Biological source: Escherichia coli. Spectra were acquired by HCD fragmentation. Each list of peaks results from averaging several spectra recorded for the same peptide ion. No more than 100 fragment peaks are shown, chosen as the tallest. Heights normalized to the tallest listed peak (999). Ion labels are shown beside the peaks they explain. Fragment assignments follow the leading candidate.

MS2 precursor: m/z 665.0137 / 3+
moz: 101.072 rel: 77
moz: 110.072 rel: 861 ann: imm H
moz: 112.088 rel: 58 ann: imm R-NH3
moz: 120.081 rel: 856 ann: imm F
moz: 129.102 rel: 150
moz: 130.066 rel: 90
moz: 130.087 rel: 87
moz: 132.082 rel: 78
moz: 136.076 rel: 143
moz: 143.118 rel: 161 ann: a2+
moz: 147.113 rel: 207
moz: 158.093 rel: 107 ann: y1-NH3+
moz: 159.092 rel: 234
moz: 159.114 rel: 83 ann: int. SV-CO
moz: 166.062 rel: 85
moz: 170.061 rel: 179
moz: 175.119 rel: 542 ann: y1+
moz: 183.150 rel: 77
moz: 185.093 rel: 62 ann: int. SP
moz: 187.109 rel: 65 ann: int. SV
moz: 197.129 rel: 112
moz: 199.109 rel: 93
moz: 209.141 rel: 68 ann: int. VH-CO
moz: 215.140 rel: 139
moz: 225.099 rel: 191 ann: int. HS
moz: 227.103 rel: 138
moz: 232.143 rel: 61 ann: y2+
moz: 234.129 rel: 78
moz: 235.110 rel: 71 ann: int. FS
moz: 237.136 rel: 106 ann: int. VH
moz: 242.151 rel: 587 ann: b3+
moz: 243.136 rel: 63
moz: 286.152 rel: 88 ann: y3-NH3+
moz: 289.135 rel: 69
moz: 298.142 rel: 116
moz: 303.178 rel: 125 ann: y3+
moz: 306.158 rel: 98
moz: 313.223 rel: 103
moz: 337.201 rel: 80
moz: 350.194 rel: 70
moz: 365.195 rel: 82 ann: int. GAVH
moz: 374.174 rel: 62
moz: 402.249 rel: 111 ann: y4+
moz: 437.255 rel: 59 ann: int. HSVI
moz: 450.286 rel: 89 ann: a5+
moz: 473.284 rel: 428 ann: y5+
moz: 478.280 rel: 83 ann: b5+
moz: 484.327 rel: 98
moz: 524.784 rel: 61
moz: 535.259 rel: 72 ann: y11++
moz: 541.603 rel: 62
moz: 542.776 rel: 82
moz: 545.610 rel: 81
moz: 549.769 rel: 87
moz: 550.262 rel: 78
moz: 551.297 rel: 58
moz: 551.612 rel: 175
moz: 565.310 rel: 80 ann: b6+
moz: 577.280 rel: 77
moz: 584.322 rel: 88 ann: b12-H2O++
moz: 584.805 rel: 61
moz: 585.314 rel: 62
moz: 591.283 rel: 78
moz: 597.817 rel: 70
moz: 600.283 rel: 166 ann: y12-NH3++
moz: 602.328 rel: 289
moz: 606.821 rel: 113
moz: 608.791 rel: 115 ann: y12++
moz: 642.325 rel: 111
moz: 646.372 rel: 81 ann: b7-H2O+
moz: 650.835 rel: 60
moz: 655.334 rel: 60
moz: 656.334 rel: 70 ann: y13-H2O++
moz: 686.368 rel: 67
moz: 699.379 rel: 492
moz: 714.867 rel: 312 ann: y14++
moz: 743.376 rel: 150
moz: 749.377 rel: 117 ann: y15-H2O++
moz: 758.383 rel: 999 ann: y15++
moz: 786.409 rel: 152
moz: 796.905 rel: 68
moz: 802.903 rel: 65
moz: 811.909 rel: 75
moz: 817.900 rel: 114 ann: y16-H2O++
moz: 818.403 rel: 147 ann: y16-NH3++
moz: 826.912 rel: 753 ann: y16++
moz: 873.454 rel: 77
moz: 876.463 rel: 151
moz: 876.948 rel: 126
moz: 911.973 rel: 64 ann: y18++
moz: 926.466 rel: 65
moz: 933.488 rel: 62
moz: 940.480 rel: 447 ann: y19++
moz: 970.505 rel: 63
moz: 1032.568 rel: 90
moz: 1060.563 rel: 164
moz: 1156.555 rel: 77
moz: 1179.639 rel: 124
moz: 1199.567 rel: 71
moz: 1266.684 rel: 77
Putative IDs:
1. IGAVHSVIFGGFSPEAVAGR, carrying a sodium ion in place of a proton (+21.982 Da) at an undetermined site | 99%
Organism: Escherichia coli